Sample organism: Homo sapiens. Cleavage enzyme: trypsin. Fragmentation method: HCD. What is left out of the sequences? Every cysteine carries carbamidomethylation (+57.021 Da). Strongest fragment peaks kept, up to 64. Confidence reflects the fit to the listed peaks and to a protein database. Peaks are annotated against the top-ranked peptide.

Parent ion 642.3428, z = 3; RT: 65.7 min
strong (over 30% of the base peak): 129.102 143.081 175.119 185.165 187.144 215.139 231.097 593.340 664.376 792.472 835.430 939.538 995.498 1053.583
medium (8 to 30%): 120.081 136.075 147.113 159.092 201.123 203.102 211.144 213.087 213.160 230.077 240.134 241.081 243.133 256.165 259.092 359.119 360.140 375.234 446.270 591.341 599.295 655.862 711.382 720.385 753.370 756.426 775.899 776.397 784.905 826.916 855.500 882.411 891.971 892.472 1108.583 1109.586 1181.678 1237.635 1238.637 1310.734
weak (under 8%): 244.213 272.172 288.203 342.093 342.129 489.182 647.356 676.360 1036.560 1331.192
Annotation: y1 175.119 | y2 288.203 | y3 375.234 | y4 446.270 | y5 593.340 | y6 664.376 | y7 792.472 | y8 939.538 | y9 1053.583 | y10 1181.678 | y10++ 591.341 | y11++ 655.862 | y12++ 720.385 | y13++ 784.905 | y14++ 835.430 | y15++ 891.971 | b1 143.081 | b2 256.165 | b13++ 775.899 | y6-NH3 647.356 | y9-NH3 1036.560 | y12-H2O++ 711.382 | y13-NH3++ 776.397 | y14-NH3++ 826.916 | internal-IT-CO 187.144 | internal-SL 201.123 | internal-TE-CO 203.102 | internal-TE-H2O 213.087 | internal-IT 215.139 | internal-TE 231.097 | internal-EE-H2O 241.081 | internal-EE 259.092 | internal-TEE-H2O 342.129 | internal-TEE 360.140 | internal-TEEE 489.182 | imm(F) 120.081 | y15++ 13C 892.472
Best match: [Carbamyl]-VITEEEKNFKAFASLR
How sure: secure
Mass error: +0.6 ppm
Share of listed intensity explained: 69%
Bonds covered: 15 of 15
From protein: Large ribosomal subunit protein eL13 (RPL13, P26373)
Position in protein: 168-183
Observed mass: 1924.007 Da